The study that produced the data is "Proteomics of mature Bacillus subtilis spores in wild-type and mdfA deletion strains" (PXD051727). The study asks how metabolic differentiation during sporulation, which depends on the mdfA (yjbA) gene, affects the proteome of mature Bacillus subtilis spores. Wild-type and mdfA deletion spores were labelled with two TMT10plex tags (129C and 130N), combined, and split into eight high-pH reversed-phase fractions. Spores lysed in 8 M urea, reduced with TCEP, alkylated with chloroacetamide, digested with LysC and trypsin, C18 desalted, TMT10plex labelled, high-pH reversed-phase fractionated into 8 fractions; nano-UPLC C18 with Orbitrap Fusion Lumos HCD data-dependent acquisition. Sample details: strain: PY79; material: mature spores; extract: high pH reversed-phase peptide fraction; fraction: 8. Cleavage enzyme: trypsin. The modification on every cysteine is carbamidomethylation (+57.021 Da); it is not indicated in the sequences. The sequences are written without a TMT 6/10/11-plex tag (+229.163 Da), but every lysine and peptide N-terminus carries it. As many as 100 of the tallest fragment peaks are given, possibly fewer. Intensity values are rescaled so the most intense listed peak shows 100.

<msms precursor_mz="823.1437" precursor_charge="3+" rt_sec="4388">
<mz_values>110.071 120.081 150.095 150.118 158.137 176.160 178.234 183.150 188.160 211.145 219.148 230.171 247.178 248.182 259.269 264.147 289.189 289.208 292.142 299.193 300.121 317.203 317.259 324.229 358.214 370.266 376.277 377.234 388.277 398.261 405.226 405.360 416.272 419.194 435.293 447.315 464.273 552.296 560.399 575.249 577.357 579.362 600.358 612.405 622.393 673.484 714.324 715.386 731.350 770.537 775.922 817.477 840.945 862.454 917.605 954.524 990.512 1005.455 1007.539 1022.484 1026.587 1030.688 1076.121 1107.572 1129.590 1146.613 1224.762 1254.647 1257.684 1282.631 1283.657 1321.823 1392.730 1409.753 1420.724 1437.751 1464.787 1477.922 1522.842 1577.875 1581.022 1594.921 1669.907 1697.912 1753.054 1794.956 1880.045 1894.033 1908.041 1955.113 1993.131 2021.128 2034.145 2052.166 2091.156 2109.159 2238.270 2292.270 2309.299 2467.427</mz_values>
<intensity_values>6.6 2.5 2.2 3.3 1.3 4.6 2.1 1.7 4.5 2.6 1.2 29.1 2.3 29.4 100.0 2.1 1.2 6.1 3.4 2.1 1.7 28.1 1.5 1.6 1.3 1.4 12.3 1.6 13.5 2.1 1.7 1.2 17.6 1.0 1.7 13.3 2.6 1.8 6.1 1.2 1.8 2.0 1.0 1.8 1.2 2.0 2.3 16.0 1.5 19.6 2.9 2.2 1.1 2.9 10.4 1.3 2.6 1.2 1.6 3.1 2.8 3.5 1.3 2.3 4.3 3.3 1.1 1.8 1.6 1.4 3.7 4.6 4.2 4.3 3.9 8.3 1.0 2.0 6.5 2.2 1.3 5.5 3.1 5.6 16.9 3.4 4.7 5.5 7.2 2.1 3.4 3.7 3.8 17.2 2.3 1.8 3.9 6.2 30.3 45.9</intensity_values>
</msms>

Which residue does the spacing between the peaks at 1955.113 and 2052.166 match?
The residue matching the gap of 97.053 is proline (P), residue mass 97.053.

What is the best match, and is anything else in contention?
SVPSDFQRPGHIFPLIAK
Reliability: 99%

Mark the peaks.
y1 376.277 | y2 447.315 | y3 560.399 | y4 673.484 | y5 770.537 | y6 917.605 | y7 1030.688 | y9 1224.762 | y10 1321.823 | y11 1477.922 | y13 1753.054 | y15 1955.113 | y16 2052.166 | y16++ 1026.587 | y17++ 1076.121 | b1 317.203 | b2 416.272 | b4 600.358 | b5 715.386 | b6 862.454 | b7 990.512 | b8 1146.613 | b11 1437.751 | b12++ 775.922 | b13 1697.912 | b14 1794.956 | b15 1908.041 | b15++ 954.524 | b16 2021.128 | y16-H2O 2034.145 | b2-H2O 398.261 | b8-NH3 1129.590 | b10-NH3 1283.657 | b11-NH3 1420.724 | b13-NH3++ 840.945 | a1 289.208 | a2 388.277 | a11 1409.753 | a13 1669.907 | a15 1880.045 | a16 1993.131 | p-NH3+++ 817.477 | p 2467.427 | int PL-CO 183.150 | int PL 211.145 | int PGH 292.142 | int PSD 300.121 | int PLI 324.229 | int IFP 358.214 | int PGHI 405.226 | int PGHIF 552.296 | int PSDFQ 575.249 | int PSDFQR 731.350 | imm H 110.071 | imm F 120.081 | whole tag 230.171

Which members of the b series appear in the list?
b1, b2, b4, b5, b6, b7, b8, b11, b12, b13, b14, b15 and b16.

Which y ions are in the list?
y1, y2, y3, y4, y5, y6, y7, y9, y10, y11, y13, y15, y16 and y17.

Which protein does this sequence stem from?
Riboflavin biosynthesis protein RibBA (ribBA, P17620), residues 114 to 131.